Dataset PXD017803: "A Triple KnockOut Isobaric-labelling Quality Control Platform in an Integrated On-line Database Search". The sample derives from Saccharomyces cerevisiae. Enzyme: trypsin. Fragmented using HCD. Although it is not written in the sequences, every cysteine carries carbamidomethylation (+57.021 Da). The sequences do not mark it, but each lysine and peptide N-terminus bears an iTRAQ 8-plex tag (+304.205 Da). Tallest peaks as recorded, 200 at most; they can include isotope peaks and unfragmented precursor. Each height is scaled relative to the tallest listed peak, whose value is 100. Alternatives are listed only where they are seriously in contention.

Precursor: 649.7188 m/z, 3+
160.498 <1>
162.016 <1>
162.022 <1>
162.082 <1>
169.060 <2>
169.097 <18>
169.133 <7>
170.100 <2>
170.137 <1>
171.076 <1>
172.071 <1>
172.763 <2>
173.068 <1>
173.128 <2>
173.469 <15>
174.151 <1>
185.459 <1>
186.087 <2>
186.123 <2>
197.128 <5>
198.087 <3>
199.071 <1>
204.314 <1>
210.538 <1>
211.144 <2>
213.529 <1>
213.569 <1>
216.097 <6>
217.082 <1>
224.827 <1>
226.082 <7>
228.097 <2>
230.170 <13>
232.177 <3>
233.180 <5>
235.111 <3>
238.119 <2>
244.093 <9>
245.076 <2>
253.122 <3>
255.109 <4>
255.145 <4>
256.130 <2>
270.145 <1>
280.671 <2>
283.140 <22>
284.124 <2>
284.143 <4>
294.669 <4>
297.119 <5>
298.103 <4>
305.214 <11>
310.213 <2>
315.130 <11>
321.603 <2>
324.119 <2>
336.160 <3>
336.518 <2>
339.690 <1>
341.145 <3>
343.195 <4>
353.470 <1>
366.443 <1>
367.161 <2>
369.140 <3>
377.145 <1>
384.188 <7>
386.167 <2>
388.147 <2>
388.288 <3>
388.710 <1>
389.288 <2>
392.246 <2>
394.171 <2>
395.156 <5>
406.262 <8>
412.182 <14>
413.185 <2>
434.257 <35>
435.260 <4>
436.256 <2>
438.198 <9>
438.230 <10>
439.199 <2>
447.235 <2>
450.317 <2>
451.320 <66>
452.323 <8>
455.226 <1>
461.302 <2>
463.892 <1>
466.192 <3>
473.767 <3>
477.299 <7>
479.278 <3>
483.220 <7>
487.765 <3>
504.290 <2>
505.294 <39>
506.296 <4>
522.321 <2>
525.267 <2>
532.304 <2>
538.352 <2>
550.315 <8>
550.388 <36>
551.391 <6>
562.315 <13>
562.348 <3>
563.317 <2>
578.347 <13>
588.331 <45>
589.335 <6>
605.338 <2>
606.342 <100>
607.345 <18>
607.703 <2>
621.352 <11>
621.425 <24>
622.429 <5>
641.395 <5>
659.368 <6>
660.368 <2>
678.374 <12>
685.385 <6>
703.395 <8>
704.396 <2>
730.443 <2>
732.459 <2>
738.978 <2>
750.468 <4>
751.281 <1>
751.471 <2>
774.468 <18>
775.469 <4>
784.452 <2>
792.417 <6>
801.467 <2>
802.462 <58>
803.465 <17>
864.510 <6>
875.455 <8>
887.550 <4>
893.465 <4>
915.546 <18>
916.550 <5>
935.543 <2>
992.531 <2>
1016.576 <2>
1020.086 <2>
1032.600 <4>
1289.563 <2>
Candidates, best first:
1) EATPVLPANEAVK (prob. 0.99)
Formula: C73[13C]14H147N21[15N]2O26
Monoisotopic mass: 1946.1298 Da
Error: +2.4 ppm
Matched intensity: 71%
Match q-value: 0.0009
Protein match: Eukaryotic initiation factor 4F subunit p130 (TIF4632, P39936)
Position in protein: 194-206
Observed mass: 1946.135 Da
Residues the ladder does not order: none
Explained peaks:
ion	m/z
int(PA)	169.097
int(PV-28)	169.133
int(PA) isotope	170.100
int(PV-28) isotope	170.137
int(AN)	186.087
int(PV)	197.128
int(LP)	211.144
int(NE-28)	216.097
int(NE-18)	226.082
int(NE)	244.093
int(ATP)	270.145
int(PAN)	283.140
int(PAN) isotope	284.143
int(ANE-18)	297.119
intact tag	305.214
int(PVL)	310.213
int(ANE)	315.130
int(ANEA)	386.167
a1	406.262
int(PANE)	412.182
int(PANE) isotope	413.185
b1	434.257
b1 isotope	435.260
y1	451.320
y1 isotope	452.323
a2	477.299
int(PANEA)	483.220
b2	505.294
b2 isotope	506.296
y2	550.388
y2 isotope	551.391
a3	578.347
b3-18	588.331
b3-18 isotope	589.335
b3	606.342
b3 isotope	607.345
y3	621.425
y3 isotope	622.429
b4-18	685.385
b4	703.395
b4 isotope	704.396
y4-18	732.459
y4	750.468
y4 isotope	751.471
a5	774.468
a5 isotope	775.469
b5-18	784.452
b5	802.462
b5 isotope	803.465
y5	864.510
a6	887.550
b6	915.546
b6 isotope	916.550
y6	935.543
y7	1032.600